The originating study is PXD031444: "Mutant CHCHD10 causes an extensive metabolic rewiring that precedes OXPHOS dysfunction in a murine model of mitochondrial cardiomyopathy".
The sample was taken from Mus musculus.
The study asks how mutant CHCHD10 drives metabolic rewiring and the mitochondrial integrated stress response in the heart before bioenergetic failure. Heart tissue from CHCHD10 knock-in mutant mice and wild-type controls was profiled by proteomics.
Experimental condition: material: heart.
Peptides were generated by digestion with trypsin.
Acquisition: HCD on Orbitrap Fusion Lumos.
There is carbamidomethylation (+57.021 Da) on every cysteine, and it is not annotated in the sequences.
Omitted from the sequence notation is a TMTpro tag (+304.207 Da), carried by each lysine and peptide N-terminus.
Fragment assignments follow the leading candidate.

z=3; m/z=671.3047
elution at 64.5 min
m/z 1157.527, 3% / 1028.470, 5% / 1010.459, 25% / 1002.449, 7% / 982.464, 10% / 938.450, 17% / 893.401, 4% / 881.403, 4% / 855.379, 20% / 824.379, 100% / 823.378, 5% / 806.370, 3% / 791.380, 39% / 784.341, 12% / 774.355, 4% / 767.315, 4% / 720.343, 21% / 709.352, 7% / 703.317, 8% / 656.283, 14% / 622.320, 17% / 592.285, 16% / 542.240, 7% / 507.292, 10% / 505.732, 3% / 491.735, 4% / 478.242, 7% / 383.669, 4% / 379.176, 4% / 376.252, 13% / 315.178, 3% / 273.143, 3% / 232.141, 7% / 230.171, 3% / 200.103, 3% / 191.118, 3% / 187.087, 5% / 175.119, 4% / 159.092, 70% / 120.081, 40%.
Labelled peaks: {"F immonium": 120.081, "W immonium": 159.092, "y1": 175.119, "internal AQ": 200.103, "y2": 232.141, "y3-64": 315.178, "b1": 376.252, "y3": 379.176, "y4-64": 478.242, "b2": 507.292, "y4": 542.240, "y5-64": 592.285, "b3": 622.320, "y5": 656.283, "b4": 709.352, "y6-64": 720.343, "y6-17": 767.315, "y6": 784.341, "y7-64": 791.380, "b5-18": 806.370, "b5": 824.379, "y7": 855.379, "y8-64": 938.450, "a6": 982.464, "y8": 1002.449, "b6": 1010.459, "b7": 1157.527}
Top candidate: AMDSDWFAQNYM[Oxidation]GR
Probability: 0.99
Elemental formula: C81[13C]7H127N21[15N]2O27S2
Theoretical neutral mass: 2010.8889 Da
Protein: Trifunctional enzyme subunit beta, mitochondrial (Hadhb, Q99JY0)
Location: 393-406
Protein's organism: Mus musculus
Residues the ladder does not order: none